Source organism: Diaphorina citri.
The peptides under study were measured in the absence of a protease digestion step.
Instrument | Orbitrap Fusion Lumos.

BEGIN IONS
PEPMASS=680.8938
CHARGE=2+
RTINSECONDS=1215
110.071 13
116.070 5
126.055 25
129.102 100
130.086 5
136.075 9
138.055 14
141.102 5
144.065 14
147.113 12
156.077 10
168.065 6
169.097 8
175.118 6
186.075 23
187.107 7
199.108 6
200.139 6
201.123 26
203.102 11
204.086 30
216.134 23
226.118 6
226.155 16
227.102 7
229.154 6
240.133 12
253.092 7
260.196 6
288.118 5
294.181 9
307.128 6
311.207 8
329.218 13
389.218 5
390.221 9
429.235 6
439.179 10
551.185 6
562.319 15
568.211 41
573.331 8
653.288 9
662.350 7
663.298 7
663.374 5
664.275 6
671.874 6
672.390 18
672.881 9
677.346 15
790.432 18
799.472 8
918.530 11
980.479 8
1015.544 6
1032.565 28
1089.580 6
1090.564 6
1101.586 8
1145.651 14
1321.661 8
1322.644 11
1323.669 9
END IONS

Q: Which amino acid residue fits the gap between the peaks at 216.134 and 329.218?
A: The gap is 113.084, which matches leucine or isoleucine (L/I), residue mass 113.084.

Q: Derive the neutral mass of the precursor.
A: 1359.773 Da, obtained as 2 × (m/z − 1.00728).

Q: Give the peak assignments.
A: 147.11 y1, 260.20 y2, 562.32 y5, 677.35 y6, 790.43 y7, 918.53 y8, 1032.57 y9, 1145.65 y10, 573.33 y10²⁺, 216.13 b2, 329.22 b3, 799.47 b7, 1101.59 b10, 129.10 y1-H2O, 130.09 y1-NH3, 1015.54 y9-NH3, 199.11 b2-NH3, 311.21 b3-H2O

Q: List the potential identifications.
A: SKINKIDTSNLK
Match confidence: very high, 99%

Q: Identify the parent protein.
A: Uncharacterized protein LOC103515448 (LOC103515448, A0A1S3DBV4), residues 20 to 31.